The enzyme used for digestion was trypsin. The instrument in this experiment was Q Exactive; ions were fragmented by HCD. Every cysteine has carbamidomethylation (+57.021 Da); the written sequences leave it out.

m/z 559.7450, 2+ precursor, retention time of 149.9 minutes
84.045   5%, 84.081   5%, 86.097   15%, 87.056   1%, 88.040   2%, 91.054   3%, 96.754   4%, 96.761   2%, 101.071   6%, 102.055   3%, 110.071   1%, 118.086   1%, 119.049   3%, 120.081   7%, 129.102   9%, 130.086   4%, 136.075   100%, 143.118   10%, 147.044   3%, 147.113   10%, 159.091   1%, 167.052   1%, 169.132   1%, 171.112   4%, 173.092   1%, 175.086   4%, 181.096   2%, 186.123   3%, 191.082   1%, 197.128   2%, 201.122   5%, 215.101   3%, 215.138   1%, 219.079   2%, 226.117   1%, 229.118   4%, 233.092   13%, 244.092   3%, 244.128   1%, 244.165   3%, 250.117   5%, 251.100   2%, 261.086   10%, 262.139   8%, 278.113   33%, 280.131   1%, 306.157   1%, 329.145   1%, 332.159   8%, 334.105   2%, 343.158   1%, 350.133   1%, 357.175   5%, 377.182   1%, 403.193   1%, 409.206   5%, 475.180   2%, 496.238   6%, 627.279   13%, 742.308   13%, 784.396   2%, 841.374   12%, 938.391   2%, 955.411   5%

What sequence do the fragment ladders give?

At charge 2+, a precursor m/z of 559.7450 gives a neutral mass of 1117.475 Da.

From the C-terminus, the y series, with water plus one proton (19.018) as its origin:
y1 147.113: +128.095 = K
y2 262.139: +115.026 = D
y3 409.206: +147.067 = F
y4 496.238: +87.032 = S
y5 627.279: +131.041 = M
y6 742.308: +115.029 = D
y7 841.374: +99.066 = V
y8 955.411: +114.037 = N
From the last y ion to the whole peptide (MH+): 163.07 = Y

b ladder as read from the N-terminus, with a proton (1.007) as the base:
b2 278.113: +277.106 = perhaps N + Y (order unknown)
b3 377.182: +99.069 = V

Peptide matched to the spectrum: YNVDMSFDK, computed mass 1117.475 Da.

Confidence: almost certain
Fragment assignments:
  147.113 y1
  262.139 y2
  409.206 y3
  496.238 y4
  627.279 y5
  742.308 y6
  841.374 y7
  955.411 y8
  278.113 b2
  377.182 b3
  129.102 y1-H2O
  130.086 y1-NH3
  244.128 y2-H2O
  938.391 y8-NH3
  261.086 b2-NH3
  475.180 b4-NH3
  250.117 a2
  215.101 int(VD)
  219.079 int(MS)
  329.145 int(NVD)
  334.105 int(DMS)
  350.133 int(SFD)
  84.081 immonium K-NH3
  87.056 immonium N
  88.040 immonium D
  120.081 immonium F
  136.075 immonium Y